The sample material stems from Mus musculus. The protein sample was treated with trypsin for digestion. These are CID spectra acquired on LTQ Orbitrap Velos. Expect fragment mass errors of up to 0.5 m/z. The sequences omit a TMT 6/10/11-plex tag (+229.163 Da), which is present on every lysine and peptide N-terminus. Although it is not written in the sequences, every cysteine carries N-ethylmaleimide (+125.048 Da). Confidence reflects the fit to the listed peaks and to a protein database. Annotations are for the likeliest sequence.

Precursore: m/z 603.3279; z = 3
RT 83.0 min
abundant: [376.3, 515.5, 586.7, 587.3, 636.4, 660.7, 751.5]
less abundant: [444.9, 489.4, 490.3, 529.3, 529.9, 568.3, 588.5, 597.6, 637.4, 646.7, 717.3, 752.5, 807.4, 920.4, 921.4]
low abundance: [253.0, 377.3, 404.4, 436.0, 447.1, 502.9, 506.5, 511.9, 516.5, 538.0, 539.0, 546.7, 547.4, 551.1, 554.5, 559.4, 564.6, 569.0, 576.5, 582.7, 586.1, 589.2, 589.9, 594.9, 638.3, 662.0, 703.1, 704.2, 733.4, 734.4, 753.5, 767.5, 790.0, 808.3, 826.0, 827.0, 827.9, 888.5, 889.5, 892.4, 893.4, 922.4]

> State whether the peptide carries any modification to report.
Nope.

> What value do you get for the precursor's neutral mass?
The expression (m/z − 1.00728) × 3 evaluates to 1806.962 Da.

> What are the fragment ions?
m/z 376.3: y1 +K
m/z 489.4: y2 +L
m/z 636.4: y3 +F
m/z 751.5: y4 +D
m/z 888.5: y5 +H
m/z 444.9: y5++
m/z 807.4: b3 +CWY
m/z 404.4: b3++
m/z 920.4: b4 +I
m/z 529.3: b5++ +H
m/z 586.7: b6++ +D
m/z 660.7: b7++ +F
m/z 717.3: b8++ +L
m/z 597.6: precursor-H2O+++
m/z 377.3: y1 M+1
m/z 490.3: y2 M+1
m/z 637.4: y3 M+1
m/z 752.5: y4 M+1
m/z 808.3: b3 M+1
m/z 889.5: y5 M+1

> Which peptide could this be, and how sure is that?
  CWYIHDFLK (confidence 99%)

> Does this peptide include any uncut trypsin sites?
Missed sites: 0.

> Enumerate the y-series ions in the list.
y1, y2, y3, y4 and y5.

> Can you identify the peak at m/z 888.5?
m/z 888.5 is assigned as y5, that is, the last 5 residues (HDFLK), charge 1+.